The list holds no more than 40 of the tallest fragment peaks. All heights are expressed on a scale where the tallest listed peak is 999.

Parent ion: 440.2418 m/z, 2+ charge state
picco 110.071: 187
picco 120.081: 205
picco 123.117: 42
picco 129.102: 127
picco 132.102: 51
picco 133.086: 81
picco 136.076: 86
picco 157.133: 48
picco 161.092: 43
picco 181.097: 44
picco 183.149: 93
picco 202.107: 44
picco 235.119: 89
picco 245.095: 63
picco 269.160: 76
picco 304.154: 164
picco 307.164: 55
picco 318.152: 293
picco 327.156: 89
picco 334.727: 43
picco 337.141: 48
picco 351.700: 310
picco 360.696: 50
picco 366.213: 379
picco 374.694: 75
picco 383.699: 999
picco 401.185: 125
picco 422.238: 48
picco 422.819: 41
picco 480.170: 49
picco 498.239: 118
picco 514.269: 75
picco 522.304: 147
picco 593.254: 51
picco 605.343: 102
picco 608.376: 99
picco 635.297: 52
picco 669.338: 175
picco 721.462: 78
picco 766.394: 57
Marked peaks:
132.102 y(1) +I
269.160 y(2) +H
366.213 y(3) +P
522.304 y(5) +GV
669.338 y(6) +M[Oxidation]
766.394 y(7) +P
383.699 y(7)^2+
514.269 b(5)
374.694 b(7)^2+ +PH
605.343 y(6)-CH4SO
351.700 y(7)-CH4SO^2+
183.149 a(2)
235.119 internal PH
245.095 internal PM[Oxidation]
401.185 internal PM[Oxidation]GV
498.239 internal PM[Oxidation]GVP
635.297 internal PM[Oxidation]GVPH
110.071 immonium H
Putative peptide: LPM[Oxidation]GVPHI
How sure: secure
Theoretical neutral mass: 878.4684 Da
Explained intensity: 63%
Cleavages seen: 6 of 7
Taxon: Homo sapiens
Residues the ladder does not order: G4-V5

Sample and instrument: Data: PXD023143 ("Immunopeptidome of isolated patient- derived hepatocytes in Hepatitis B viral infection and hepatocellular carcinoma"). The sample analysed here came from Homo sapiens. Conditions of this sample: extract: HLA-I bound peptides (immunoprecipitation). Enzyme: none (no digestion step). Fragment spectra were generated by HCD and measured on Orbitrap Fusion Lumos.